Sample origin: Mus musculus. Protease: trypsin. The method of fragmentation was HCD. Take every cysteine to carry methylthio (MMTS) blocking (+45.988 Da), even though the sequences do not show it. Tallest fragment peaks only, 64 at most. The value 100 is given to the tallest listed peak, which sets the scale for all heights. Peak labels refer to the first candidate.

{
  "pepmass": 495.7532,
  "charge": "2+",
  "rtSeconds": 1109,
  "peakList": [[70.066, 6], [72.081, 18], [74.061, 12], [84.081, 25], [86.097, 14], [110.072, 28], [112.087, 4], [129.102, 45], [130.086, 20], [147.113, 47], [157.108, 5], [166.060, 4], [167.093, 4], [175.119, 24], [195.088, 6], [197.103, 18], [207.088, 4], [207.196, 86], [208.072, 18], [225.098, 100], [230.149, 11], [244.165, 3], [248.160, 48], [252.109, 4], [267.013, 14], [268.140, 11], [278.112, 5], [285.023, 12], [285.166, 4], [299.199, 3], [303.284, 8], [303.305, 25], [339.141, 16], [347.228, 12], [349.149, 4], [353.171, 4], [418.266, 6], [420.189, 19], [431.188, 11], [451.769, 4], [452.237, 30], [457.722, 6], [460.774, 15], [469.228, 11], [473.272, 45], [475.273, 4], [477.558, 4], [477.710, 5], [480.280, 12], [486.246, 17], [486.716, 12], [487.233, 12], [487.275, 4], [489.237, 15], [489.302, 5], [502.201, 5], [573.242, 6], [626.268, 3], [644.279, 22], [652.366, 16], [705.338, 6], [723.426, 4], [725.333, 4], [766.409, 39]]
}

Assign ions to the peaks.
147.11 (y1 +K); 248.16 (y2 +T); 347.23 (y3 +V); 418.27 (y4 +A); 489.30 (y5 +A); 652.37 (y6 +Y); 766.41 (y7 +N); 452.24 (y8++ +H); 225.10 (b2 +SH); 339.14 (b3 +N); 502.20 (b4 +Y); 573.24 (b5 +A); 644.28 (b6 +A); 129.10 (y1-H2O); 130.09 (y1-NH3); 230.15 (y2-H2O); 207.09 (b2-H2O); 626.27 (b6-H2O); 725.33 (b7-H2O); 197.10 (a2); 252.11 (int HN); 278.11 (int NY); 349.15 (int NYA); 420.19 (int NYAA); 72.08 (V immonium); 74.06 (T immonium); 84.08 (K-NH3 immonium); 110.07 (H immonium)

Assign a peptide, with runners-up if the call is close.
SHNYAAVTK
Conf.: 99%

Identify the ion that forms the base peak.
m/z 225.098 is assigned as b2, that is, the first 2 residues (SH), charge 1+.

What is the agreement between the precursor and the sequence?
m/z calculated: 495.7538. Resulting error: -1.2 ppm.

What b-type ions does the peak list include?
b2, b3, b4, b5 and b6.